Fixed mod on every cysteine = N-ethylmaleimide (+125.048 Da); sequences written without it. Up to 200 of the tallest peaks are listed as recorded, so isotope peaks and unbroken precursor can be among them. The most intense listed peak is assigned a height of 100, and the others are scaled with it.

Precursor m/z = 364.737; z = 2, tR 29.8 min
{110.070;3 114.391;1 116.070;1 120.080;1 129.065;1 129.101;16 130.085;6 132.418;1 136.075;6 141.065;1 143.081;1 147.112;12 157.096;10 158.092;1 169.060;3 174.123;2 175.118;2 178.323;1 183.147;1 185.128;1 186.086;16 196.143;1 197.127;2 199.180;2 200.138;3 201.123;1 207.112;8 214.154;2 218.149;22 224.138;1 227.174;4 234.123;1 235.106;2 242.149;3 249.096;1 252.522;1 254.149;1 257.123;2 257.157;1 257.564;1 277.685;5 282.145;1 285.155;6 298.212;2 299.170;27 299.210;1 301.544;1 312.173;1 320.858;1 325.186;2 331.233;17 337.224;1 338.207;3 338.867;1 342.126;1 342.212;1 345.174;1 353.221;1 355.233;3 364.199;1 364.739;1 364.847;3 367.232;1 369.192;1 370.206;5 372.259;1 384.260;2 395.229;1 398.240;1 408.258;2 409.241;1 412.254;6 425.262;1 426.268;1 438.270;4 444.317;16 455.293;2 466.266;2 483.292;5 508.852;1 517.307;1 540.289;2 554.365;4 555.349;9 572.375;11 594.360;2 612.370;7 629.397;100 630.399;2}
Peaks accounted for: a2 (129.101); y1-NH3 (130.085); y1 (147.112); b2 (157.096); internal GQ-CO (158.092); internal LA (185.128); internal GQ (186.086); internal LL-CO (199.180); y2-H2O (200.138); y2-NH3 (201.123); internal QL-CO (214.154); y2 (218.149); internal LL (227.174); internal QL (242.149); a3 (257.157); b3 (285.155); internal LLA (298.212); internal GQL (299.170); y3 (331.233); internal QLL (355.233); prec 2+ (364.739); b4 (398.240); internal GQLL (412.254); internal QLLA (426.268); y4 (444.317); y5-NH3 (555.349); y5 (572.375); y6-NH3 (612.370); y6 (629.397); y6 isotope (630.399)
Top candidate: VGQLLAK
P(correct): 0.99
PTMs: none
Elemental formula: C33H61N9O9
Backbone bonds with an ion: 6 of 6
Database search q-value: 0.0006
Precursor neutral mass: 727.459 Da
Stretches of unproven order: none

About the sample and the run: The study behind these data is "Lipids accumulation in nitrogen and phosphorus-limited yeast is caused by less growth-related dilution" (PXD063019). Species listed for the study: Yarrowia lipolytica and Rhodotorula toruloides. The digest was prepared with trypsin. Fragmentation was done with HCD.